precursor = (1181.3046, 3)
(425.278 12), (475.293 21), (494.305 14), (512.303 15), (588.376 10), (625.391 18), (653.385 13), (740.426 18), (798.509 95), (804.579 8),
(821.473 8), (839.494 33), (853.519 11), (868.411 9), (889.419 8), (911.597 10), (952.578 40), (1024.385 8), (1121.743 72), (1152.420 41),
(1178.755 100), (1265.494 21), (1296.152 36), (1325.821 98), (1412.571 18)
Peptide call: ISPTILLDVPEASSM(ox)M(ox)QEEIFGPLLPIITVQK (fairly high, 90%)
Chemical formula: C160H265N35O50S2; Calculated monoisotopic mass: 3540.8711 Da; Mass error: +5.9 ppm; Bond coverage: 11 of 31; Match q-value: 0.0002; Precursor neutral mass: 3540.892 Da
Peaks accounted for: 425.278 is internal PTIL, 475.293 is y4, 494.305 is b5-H2O, 512.303 is b5, 588.376 is y5, 625.391 is b6, 798.509 is y7, 853.519 is b8, 911.597 is y8, 952.578 is b9, 1121.743 is y10, 1178.755 is y11, 1325.821 is y12

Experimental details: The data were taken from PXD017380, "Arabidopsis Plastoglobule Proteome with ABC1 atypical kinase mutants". The sample is from Arabidopsis thaliana. Conditions of this sample: strain: Col-0; time: 2.5 weeks growth; medium: soil, 16 hour photoperiod. The digestion used trypsin. Mass spectrometer: Q Exactive.